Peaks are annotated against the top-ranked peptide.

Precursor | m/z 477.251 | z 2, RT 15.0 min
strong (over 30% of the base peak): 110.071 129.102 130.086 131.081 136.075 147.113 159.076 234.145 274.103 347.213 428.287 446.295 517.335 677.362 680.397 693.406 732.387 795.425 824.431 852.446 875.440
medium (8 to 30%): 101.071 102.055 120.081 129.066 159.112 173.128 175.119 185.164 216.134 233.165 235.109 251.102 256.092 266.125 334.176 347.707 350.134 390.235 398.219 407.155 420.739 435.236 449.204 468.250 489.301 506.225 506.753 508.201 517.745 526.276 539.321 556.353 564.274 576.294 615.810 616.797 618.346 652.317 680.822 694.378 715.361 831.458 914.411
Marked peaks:
- 147.113: y1
- 234.145: y2
- 446.295: y4
- 517.335: y5
- 680.397: y6
- 795.425: y7
- 398.219: y7^2+
- 852.446: y8
- 159.076: b2
- 274.103: b3
- 508.201: b5
- 129.102: y1-18
- 130.086: y1-17
- 216.134: y2-18
- 428.287: y4-18
- 256.092: b3-18
- 131.081: a2
- 468.250: precursor-18^2+
- 235.109: internal-YA
- 334.176: internal-YAV
- 350.134: internal-DYA
- 407.155: internal-GDYA
- 449.204: internal-DYAV
- 136.075: Y immonium
Match: TGDYAVISK
Certainty: very high, 99%
Modified residues: none
Chemical formula: C42H68N10O15
Calculated monoisotopic mass: 952.4866 Da
Intensity explained: 57%
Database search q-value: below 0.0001
Protein: ErfK/YbiS/YcfS/YnhG family protein (Amuc_0820, B2UQB8)
Position in protein: 118-126
Observed mass: 952.487 Da
Further peaks fit a co-eluting peptide: KKMTAEDSALVNEVKDK, charge 4, m/z 477.25; its peaks: y3 390.235, y4 489.301, y5 618.346, y6 732.387, y7 831.458

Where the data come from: Organism of origin: Akkermansia muciniphila ATCC BAA-835. The study examines how the gut bacterium Akkermansia muciniphila MucT adapts at the proteome level to dietary proanthocyanidins, with attention to iron acquisition and xenosiderophore uptake. Cultures were grown in basal medium with cranberry PACs, grape skin PACs, urolithin A or a vehicle control, in triplicate, and harvested after 12 and 21 hours. Digest: trypsin. Instrument: Orbitrap Exploris 480; fragmentation: HCD.